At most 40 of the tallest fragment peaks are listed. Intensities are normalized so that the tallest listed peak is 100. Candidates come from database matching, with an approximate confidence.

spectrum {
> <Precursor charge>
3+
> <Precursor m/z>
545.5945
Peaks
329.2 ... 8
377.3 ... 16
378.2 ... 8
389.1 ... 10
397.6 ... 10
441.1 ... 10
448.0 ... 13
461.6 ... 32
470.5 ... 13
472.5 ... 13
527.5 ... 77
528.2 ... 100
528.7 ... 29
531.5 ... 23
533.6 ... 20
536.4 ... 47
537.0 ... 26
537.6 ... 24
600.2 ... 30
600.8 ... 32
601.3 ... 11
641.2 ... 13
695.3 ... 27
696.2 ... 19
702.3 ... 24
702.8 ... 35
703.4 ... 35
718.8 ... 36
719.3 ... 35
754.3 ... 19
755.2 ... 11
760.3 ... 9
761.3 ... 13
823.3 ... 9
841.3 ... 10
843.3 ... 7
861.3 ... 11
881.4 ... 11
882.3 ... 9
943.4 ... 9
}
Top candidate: SENYFISVDSFAQK 0.90
Modified residues: none; Molecular formula: C74H107N17O25; Backbone bonds with an ion: 5 of 13; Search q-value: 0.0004; From protein: Cyclin CCL1 (CCL1, P37366); Location: 173-186; Measured neutral mass: 1633.762 Da
Fragment annotation: {"528.2": "b9++", "461.6": "b8-H2O++", "695.3": "y6", "754.3": "b6", "470.5": "b8++", "641.2": "b5", "755.2": "b6 isotope", "881.4": "y8", "841.3": "b7", "441.1": "y8++", "397.6": "y7++", "823.3": "b7-H2O", "329.2": "y3-NH3"}

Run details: The sample was taken from Saccharomyces cerevisiae. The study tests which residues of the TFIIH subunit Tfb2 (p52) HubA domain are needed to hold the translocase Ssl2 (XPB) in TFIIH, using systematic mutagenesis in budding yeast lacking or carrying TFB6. Sample conditions: material: Rad3-protein A immunoprecipitate (TFIIH) from whole-cell extract; medium: CSM minus leucine; extract: IgG pull-down, TEV elution, trypsin digest. The proteins underwent trypsin digestion. MS used: Orbitrap Eclipse. Fragments were measured at unit resolution, so match them within 0.5 m/z.